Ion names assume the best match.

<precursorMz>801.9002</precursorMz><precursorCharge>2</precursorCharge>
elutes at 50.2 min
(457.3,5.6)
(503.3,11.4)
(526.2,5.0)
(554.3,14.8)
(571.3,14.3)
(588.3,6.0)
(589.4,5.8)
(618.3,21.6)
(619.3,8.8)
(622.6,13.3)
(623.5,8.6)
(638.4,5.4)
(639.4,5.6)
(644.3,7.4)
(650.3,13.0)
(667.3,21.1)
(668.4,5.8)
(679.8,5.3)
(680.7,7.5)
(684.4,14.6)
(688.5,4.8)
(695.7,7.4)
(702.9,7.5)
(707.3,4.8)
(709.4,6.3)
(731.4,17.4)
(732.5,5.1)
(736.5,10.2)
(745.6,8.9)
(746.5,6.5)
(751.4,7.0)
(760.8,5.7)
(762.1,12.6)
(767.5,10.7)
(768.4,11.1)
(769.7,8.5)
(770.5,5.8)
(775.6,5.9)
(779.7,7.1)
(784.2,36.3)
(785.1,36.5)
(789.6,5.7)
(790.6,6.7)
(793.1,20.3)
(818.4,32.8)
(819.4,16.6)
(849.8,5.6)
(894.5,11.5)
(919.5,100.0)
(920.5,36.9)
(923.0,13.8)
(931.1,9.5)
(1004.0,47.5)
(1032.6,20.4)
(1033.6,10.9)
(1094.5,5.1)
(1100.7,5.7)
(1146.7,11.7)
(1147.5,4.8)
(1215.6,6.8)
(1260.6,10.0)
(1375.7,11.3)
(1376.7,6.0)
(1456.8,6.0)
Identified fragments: 503.3 -> y4; 618.3 -> y5; 731.4 -> y6; 818.4 -> y7; 919.5 -> y8; 1032.6 -> y9; 1146.7 -> y10; 1260.6 -> y11; 1375.7 -> y12; 688.5 -> y12++; 745.6 -> y13++; 457.3 -> b4; 571.3 -> b5; 684.4 -> b6; 1215.6 -> b11; 1456.8 -> b13; 736.5 -> y13-H2O++; 554.3 -> b5-NH3; 667.3 -> b6-NH3; 767.5 -> b7-H2O; 768.4 -> b7-NH3; 793.1 -> parent-H2O++; 619.3 -> y5 isotope; 668.4 -> b6-NH3 isotope; 732.5 -> y6 isotope; 819.4 -> y7 isotope; 920.5 -> y8 isotope; 1033.6 -> y9 isotope; 1147.5 -> y10 isotope; 1376.7 -> y12 isotope
Call: INDNNITSLDDLQK
Confidence: 0.99
Competing matches: n/a
Calculated mass: 1601.7897 Da
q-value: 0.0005

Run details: The enzyme used for digestion was trypsin. The mass spectrometer used was LTQ Orbitrap Velos, with CID as the fragmentation method. Expect fragment mass errors of up to 0.5 m/z.